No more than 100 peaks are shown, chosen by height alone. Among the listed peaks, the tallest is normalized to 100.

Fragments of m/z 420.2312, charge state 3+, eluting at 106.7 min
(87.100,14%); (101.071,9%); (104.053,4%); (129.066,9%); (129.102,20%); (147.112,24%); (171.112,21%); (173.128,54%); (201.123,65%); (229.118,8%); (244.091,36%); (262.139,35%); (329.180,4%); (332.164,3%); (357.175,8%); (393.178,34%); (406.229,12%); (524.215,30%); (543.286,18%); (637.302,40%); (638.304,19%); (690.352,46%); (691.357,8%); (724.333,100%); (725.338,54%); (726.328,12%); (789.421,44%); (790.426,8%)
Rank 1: LGADIVFHSATK, confident
Formula: C57H91N15O17
Precursor error: +0.0 ppm
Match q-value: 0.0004
From protein: O-succinylhomoserine sulfhydrylase (metZ, Q88LD4)
Location: 208-219
Taxon: Pseudomonas putida
Observed mass: 1257.672 Da
Assignments: 690.352: y6, 789.421: y7, 244.091: internal GAD, 147.112: y1, 171.112: b2, 129.102: y1-H2O, 543.286: y5, 406.229: y4, 357.175: b4, 790.426: y7 13C, 691.357: y6 13C, 329.180: a4
Likely co-fragmented peptide: ISLMMDK, charge 2, m/z 419.21; its peaks: 201.123: b2, 262.139: y2, 393.178: y3, 524.215: y4, 637.302: y5, 724.333: y6

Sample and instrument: The sample under study is from Pseudomonas putida KT2440. Experimental condition: strain: PaW85 (KT2440 isogenic); material: whole cells; genotype: truA deletion; medium: M9 glucose + casamino acids; time: mid-log phase. Proteins were digested with trypsin. Analysis was carried out on LTQ Orbitrap XL.